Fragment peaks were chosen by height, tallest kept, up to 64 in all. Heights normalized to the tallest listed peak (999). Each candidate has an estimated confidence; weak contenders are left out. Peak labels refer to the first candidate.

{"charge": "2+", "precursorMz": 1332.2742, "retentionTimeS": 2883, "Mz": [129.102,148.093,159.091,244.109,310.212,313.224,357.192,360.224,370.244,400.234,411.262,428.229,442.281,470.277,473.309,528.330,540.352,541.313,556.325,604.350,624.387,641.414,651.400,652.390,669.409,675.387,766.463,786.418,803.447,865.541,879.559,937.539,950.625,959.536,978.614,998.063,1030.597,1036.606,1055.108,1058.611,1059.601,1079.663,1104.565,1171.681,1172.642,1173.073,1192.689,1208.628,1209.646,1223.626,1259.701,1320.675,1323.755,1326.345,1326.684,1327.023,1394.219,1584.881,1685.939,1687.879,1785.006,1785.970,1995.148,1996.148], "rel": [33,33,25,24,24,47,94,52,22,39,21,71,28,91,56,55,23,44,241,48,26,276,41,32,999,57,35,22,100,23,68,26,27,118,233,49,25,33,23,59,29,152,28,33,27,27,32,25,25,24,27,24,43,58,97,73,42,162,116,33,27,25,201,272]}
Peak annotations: y3 at 360.224, y4 at 473.309, y5 at 604.350, y6 at 675.387, y7 at 803.447, y9 at 959.536, y10 at 1058.611, y11 at 1171.681, y15 at 1584.881, y16 at 1685.939, y17 at 1785.006, y19 at 1995.148, y19^2 at 998.063, b3 at 313.224, b4 at 370.244, b5 at 556.325, b6 at 669.409, b7 at 766.463, b9 at 978.614, b10 at 1079.663, b20^2 at 1030.597, y1-18 at 129.102, y7-17 at 786.418, y24-17^2 at 1259.701, b6-18 at 651.400, a5 at 528.330, a6 at 641.414, a9 at 950.625, prec-17^2 at 1323.755, internal-GW at 244.109, internal-PLV at 310.212, internal-LGW at 357.192, internal-PLVT at 411.262, internal-ALGW at 428.229, internal-LGWI at 470.277, imm. W at 159.091, y19+i at 1996.148
Potential peptides:
* KALGWIPLVTPTSQIVGVQAMLNVK - 99%
Calculated monoisotopic mass: 2662.5244 Da
Backbone bonds with an ion: 16 of 24
Species: Akkermansia muciniphila
Measured neutral mass: 2662.534 Da

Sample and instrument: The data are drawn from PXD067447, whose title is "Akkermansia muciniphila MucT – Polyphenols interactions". Sample from Akkermansia muciniphila ATCC BAA-835. Sample details: strain: MucT (ATCC BAA-835); material: cells; medium: basal medium; treatment: vehicle control; time: 21 h. Proteolysis was carried out with trypsin. The instrument in this experiment was Orbitrap Exploris 480; ions were fragmented by HCD.